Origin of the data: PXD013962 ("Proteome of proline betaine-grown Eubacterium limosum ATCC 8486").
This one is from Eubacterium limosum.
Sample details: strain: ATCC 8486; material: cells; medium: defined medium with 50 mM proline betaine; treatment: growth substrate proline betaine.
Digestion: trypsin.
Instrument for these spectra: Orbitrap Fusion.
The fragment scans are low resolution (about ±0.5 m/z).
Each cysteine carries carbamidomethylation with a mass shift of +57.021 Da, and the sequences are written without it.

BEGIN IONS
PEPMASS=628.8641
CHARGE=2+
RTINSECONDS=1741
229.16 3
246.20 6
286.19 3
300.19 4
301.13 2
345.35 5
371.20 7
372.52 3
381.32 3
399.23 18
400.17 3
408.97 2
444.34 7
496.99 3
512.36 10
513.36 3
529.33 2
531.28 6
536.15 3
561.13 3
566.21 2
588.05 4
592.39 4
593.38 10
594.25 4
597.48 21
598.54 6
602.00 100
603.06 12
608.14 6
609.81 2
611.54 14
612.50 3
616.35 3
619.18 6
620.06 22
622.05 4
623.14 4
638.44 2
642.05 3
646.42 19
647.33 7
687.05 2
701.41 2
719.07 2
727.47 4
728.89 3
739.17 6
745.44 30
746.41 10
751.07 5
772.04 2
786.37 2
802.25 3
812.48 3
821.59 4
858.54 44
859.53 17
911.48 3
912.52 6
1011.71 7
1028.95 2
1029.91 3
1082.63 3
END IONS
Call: IDAVIVDSVVAR
Probability correct: 0.99
Other candidates: n/a
Modified residues: none
Molecular formula: C55H97N15O18
Share of listed intensity explained: 51%
Residues the ladder does not order: I1-A3
Ions assigned: 246.20 = y2, 345.35 = y3, 444.34 = y4, 531.28 = y5, 646.42 = y6, 745.44 = y7, 858.54 = y8, 300.19 = b3, 399.23 = b4, 512.36 = b5, 611.54 = b6, 912.52 = b9, 1082.63 = b11, 727.47 = y7-H2O, 381.32 = b4-H2O, 593.38 = b6-H2O, 371.20 = a4, 620.06 = parent-H2O²⁺, 400.17 = b4+i, 594.25 = b6-H2O+i, 612.50 = b6+i, 647.33 = y6+i, 746.41 = y7+i, 859.53 = y8+i